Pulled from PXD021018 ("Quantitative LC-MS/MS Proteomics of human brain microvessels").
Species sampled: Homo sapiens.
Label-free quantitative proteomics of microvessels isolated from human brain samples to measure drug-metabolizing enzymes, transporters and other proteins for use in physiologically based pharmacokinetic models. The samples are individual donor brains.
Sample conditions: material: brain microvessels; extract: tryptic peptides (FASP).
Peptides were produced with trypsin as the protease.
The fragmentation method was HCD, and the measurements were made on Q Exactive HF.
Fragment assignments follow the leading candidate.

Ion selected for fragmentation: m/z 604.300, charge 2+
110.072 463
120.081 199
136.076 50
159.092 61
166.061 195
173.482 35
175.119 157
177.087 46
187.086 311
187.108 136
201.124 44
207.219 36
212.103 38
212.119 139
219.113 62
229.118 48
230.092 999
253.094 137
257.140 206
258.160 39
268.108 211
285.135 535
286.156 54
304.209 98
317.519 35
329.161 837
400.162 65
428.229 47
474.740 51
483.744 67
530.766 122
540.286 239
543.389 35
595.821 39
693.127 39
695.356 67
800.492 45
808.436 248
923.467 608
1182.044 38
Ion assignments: 923.467 y7 | 285.135 b2 | 110.072 immonium H | 808.436 y6 | 257.140 a2 | 120.081 immonium F | 175.119 y1 | 530.766 y8²⁺ | 695.356 y5 | 400.162 b3
Possible identities:
* FHDLMELFR [99%]
Mods: none | Monoisotopic mass: 1206.5856 Da | Specificity: one end was not made by the enzyme | Residues the ladder does not order: M5-F8